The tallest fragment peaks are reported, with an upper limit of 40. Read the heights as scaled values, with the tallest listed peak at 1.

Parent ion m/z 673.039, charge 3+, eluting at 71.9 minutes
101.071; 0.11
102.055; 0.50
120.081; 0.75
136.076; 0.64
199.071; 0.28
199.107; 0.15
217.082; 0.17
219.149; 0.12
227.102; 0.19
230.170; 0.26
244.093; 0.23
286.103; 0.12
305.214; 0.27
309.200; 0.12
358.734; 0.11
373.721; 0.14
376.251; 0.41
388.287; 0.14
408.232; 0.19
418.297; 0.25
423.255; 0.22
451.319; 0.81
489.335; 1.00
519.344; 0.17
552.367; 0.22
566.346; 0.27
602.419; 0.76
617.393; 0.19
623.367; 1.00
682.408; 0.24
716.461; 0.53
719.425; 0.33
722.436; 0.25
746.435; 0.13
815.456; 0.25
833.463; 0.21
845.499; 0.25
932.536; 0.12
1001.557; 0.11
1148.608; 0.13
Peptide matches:
1. [TMTpro]-AILNESSEFVGDK[TMTpro] (99%)
PTMs: a TMTpro tag on the N-terminus and a TMTpro tag on K13; Elemental formula: C77[13C]14H147N17[15N]4O29; Monoisotopic mass: 2016.1025 Da; Matched intensity: 64%; Protein's organism: Arabidopsis thaliana; Precursor neutral mass: 2016.095 Da; Residues the ladder does not order: S7-E8
Explained peaks:
101.071; 0.11 (unassigned)
102.055; 0.50 (E immonium)
120.081; 0.75 (F immonium)
136.076; 0.64 (unassigned)
199.071; 0.28 (internal-ES-H2O)
199.107; 0.15 (unassigned)
217.082; 0.17 (internal-ES)
219.149; 0.12 (unassigned)
227.102; 0.19 (unassigned)
230.170; 0.26 (unassigned)
244.093; 0.23 (internal-NE)
286.103; 0.12 (unassigned)
305.214; 0.27 (tag ion)
309.200; 0.12 (unassigned)
358.734; 0.11 (unassigned)
373.721; 0.14 (unassigned)
376.251; 0.41 (b1)
388.287; 0.14 (unassigned)
408.232; 0.19 (unassigned)
418.297; 0.25 (unassigned)
423.255; 0.22 (unassigned)
451.319; 0.81 (y1)
489.335; 1.00 (b2)
519.344; 0.17 (unassigned)
552.367; 0.22 (unassigned)
566.346; 0.27 (y2)
602.419; 0.76 (b3)
617.393; 0.19 (unassigned)
623.367; 1.00 (y3)
682.408; 0.24 (unassigned)
716.461; 0.53 (b4)
719.425; 0.33 (unassigned)
722.436; 0.25 (y4)
746.435; 0.13 (unassigned)
815.456; 0.25 (unassigned)
833.463; 0.21 (unassigned)
845.499; 0.25 (b5)
932.536; 0.12 (b6)
1001.557; 0.11 (b7-H2O)
1148.608; 0.13 (b8)

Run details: Biological source: Arabidopsis thaliana. Sample conditions: material: seedlings; medium: MS solid medium. Protease: trypsin. Tandem mass spectra were obtained on Q Exactive HF by means of HCD fragmentation.